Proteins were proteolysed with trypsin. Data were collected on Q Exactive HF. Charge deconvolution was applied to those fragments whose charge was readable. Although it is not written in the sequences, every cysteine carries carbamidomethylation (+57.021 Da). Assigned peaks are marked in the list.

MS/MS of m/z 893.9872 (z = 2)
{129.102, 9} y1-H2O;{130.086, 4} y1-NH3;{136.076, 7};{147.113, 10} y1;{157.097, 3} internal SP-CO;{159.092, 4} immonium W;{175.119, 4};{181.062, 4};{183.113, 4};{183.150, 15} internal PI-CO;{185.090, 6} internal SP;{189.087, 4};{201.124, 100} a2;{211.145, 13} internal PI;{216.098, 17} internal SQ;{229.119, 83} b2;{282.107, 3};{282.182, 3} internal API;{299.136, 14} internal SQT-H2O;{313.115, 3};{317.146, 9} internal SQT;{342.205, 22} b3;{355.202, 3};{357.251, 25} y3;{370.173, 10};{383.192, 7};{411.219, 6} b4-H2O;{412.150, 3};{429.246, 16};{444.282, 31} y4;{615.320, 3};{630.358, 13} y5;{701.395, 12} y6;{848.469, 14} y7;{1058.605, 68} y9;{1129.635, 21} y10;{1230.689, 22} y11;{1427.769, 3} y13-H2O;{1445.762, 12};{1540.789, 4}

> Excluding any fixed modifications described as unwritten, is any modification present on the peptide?
No.

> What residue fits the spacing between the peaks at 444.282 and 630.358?
With a residue mass of 186.079, tryptophan (W) matches the gap of 186.076.

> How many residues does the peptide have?
16 residues long.

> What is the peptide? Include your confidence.
DLISQTAPIFAWSPLK
Confidence: 99%
Next best: none